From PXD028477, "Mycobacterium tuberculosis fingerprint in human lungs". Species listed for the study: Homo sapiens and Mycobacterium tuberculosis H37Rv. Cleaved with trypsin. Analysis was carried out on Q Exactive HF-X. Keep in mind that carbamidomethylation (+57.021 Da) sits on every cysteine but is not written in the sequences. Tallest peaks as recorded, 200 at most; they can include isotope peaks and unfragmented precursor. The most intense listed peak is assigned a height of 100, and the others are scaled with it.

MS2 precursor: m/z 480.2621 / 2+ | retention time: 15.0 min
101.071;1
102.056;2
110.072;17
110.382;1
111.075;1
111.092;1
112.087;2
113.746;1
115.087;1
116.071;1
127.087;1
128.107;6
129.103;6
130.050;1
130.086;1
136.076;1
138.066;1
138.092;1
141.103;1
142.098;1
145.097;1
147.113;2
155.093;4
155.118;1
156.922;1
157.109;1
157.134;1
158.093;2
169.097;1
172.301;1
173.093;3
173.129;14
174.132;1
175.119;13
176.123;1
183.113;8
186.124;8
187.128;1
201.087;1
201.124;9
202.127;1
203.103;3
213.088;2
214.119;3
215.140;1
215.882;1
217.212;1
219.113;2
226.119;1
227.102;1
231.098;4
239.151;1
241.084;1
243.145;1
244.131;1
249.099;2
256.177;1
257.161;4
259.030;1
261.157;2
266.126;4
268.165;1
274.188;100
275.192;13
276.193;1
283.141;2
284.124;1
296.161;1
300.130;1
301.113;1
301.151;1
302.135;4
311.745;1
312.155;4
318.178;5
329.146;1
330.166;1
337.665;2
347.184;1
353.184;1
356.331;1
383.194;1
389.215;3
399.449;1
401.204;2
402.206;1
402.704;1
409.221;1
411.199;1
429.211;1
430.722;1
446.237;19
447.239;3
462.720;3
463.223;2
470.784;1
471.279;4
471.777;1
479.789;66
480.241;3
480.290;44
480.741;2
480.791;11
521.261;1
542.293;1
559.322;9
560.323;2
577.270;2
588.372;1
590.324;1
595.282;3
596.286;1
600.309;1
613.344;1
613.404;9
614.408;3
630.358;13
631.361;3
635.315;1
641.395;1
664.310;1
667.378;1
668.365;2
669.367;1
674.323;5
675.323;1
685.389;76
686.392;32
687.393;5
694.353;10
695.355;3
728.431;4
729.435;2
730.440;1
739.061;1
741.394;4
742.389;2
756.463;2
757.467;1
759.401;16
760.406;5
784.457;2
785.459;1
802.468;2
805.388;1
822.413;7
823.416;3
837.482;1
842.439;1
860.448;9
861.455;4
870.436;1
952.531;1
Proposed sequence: VTEAIGAGNK (prob. 99%)
Mods: none
Chemical formula: C40H70N12O15
Calculated monoisotopic mass: 958.5084 Da
Matched intensity: 22%
Taxon: Mycobacterium tuberculosis
Ions assigned: y1 (147.11); y2 (261.16); y3 (318.18); y4 (389.22); y5 (446.24); y6 (559.32); y7 (630.36); y8 (759.40); y9 (860.45); b2 (201.12); b3 (330.17); b4 (401.20); y1-H2O (129.10); y1-NH3 (130.09); y2-H2O (243.15); y2-NH3 (244.13); y3-NH3 (301.15); y5-NH3 (429.21); y6-NH3 (542.29); y8-H2O (741.39); y9-H2O (842.44); b2-H2O (183.11); b3-H2O (312.16); b4-H2O (383.19); a2 (173.13); int(TEA-H2O) (284.12); int(GAGN) (300.13); int(TEA) (302.14); immonium E (102.06); a2 isotope (174.13); b2 isotope (202.13); b4 isotope (402.21); y5 isotope (447.24); y6 isotope (560.32); y7 isotope (631.36); y8 isotope (760.41); y9 isotope (861.46)